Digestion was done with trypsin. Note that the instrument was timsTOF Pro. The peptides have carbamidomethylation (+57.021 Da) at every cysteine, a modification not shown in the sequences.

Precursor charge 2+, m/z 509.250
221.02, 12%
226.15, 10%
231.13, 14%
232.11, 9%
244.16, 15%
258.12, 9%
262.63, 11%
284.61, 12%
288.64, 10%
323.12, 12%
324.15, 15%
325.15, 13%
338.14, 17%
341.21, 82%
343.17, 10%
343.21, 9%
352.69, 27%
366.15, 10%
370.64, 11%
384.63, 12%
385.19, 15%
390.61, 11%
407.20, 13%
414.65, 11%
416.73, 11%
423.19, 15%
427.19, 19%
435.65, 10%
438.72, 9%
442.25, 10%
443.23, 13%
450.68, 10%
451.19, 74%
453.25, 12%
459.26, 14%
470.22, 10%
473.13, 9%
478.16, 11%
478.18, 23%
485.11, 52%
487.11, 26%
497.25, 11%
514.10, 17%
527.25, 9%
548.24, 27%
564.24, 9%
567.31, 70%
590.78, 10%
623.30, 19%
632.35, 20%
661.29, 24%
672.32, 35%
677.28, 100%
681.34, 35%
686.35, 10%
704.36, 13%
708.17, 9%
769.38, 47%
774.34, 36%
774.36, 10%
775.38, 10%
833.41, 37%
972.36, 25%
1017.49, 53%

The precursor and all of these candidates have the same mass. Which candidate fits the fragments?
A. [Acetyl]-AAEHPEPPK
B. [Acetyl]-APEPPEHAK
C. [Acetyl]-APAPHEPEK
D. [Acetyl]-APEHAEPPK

Pick A, [Acetyl]-AAEHPEPPK. In terms of matched b and y ions, the counts are 10 for A, 0 for B, 0 for C and 5 for D.

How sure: 0.99
Ions assigned: 677.28 [b6+]; 341.21 [y3+]; 451.19 [b4+]; 567.31 [y5+]; 1017.49 [precursor+]; 833.41 [y7+]; 774.34 [b7+]; 352.69 [y6++]; 548.24 [b5+]; 427.19 [b8-H2O++]; 338.14 [internal AEH]; 423.19 [a4+]; 324.15 [internal PEP]; 244.16 [y2+]; 704.36 [y6+]; 686.35 [y6-H2O+]; 226.15 [y2-H2O+]